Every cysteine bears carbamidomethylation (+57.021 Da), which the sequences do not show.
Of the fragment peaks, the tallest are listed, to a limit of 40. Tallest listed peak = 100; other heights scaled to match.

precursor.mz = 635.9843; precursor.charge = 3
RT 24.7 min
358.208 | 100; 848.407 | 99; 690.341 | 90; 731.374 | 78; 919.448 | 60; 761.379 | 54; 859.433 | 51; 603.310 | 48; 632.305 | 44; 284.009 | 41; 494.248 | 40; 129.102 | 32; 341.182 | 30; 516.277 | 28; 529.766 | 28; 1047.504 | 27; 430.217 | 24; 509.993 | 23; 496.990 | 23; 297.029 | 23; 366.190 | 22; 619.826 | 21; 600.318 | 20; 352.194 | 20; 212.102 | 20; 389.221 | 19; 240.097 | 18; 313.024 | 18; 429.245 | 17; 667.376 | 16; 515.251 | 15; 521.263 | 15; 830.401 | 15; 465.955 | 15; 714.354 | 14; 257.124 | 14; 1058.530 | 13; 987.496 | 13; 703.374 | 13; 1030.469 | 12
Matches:
1. KIM(+15.99)DQVQQASASSSAPNK | almost certain, 99%
Calculated monoisotopic mass: 1904.9262 Da
Intensity explained: 81%
Cleavages seen: 12 of 17
Protein match: Adenomatous polyposis coli protein (APC, P25054)
Measured neutral mass: 1904.931 Da
Interpreted peaks:
129.102  y1-H2O
212.102  int PN
257.124  int QQ
341.182  y3-NH3
358.208  y3
366.190  b6 2+
389.221  b3
429.245  y4
430.217  b7 2+
494.248  b8 2+
515.251  y11-H2O 2+
516.277  y5
529.766  b9 2+
603.310  y6
632.305  b5
667.376  b6-CH4SO
690.341  y7
703.374  a6
714.354  b6-NH3
731.374  b6
761.379  y8
830.401  y9-H2O
848.407  y9
859.433  b7
919.448  y10
987.496  b8
1030.469  y11-NH3
1047.504  y11
1058.530  b9

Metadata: The sample material stems from Homo sapiens. The protein sample was treated with trypsin for digestion. Precursors were fragmented using HCD.